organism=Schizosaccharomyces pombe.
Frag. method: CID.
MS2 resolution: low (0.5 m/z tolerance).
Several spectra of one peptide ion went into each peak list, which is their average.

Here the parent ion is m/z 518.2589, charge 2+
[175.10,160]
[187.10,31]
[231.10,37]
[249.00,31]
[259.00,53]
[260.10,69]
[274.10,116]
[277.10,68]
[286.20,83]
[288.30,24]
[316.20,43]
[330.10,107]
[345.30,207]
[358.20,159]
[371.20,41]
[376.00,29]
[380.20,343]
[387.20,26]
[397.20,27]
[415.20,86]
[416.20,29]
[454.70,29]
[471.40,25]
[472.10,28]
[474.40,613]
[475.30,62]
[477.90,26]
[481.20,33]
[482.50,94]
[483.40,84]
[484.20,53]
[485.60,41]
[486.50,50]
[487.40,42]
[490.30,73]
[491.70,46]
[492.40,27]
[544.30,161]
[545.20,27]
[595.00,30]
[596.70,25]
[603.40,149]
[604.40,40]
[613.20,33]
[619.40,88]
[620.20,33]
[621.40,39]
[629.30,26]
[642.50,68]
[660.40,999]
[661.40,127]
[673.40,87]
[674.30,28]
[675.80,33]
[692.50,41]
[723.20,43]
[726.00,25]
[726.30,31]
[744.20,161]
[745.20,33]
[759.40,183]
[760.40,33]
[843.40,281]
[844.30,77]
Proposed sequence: EFVGEEAVR 99%
Mods: none | Elemental formula: C45H70N12O16 | Theoretical neutral mass: 1034.5033 Da | Protein: Mannose-6-phosphate isomerase (pmi40, O43014) | Order not fixed by the main ion series: E1-F2
Peak labels:
y1: 175.10
y2: 274.10
b2: 277.10
y3: 345.30
b3-18: 358.20
y7^2: 380.20
b4-18: 415.20
b4-18 M+1: 416.20
y4: 474.40
y4 M+1: 475.30
b5-18: 544.30
b5-18 M+1: 545.20
y5: 603.40
y5 M+1: 604.40
y6: 660.40
y6 M+1: 661.40
b6-18: 673.40
b6-18 M+1: 674.30
y7: 759.40
y7 M+1: 760.40
b8-18: 843.40
b8-18 M+1: 844.30